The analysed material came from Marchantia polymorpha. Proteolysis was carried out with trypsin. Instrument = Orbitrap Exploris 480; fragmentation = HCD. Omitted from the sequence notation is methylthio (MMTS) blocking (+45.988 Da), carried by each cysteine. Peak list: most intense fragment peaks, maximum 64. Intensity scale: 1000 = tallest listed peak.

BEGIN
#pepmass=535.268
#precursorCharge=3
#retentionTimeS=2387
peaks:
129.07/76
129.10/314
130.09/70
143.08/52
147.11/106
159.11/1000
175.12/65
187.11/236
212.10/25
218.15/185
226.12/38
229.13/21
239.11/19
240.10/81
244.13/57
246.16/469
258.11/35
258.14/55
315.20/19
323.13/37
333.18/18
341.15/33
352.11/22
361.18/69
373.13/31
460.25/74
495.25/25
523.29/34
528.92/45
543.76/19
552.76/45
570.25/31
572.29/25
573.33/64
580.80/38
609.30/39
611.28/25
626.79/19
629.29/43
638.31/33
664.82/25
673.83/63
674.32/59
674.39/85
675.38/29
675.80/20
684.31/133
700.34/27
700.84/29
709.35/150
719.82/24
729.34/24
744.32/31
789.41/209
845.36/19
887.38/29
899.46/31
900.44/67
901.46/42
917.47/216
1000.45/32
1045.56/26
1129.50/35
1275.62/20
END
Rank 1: SVAADDKQDTLVDAR
Reliability: secure, 99%
Competing matches: none
Formula: C65H110N20O27
Monoisotopic mass: 1602.7849 Da
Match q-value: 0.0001
Neutral mass: 1602.782 Da
Stretches of unproven order: S1-V2
Peak annotations: y1+ +R = 175.12, y2+ +A = 246.16, y3+ +D = 361.18, y4+ +V = 460.25, y5+ +L = 573.33, y6+ +T = 674.39, y7+ +D = 789.41, y8+ +Q = 917.47, y9+ +K = 1045.56, y9++ = 523.29, y10++ +D = 580.80, y11+ +D = 1275.62, y11++ = 638.31, y12++ +A = 673.83, y13++ +A = 709.35, b2+ +SV = 187.11, b3+ +A = 258.14, y2-NH3+ = 229.13, y8-H2O+ = 899.46, y8-NH3+ = 900.44, y10-NH3++ = 572.29, y12-H2O++ = 664.82, y13-H2O++ = 700.34, y13-NH3++ = 700.84, a2+ = 159.11, int AA = 143.08, int DK = 244.13, int AAD = 258.11, int AADD = 373.13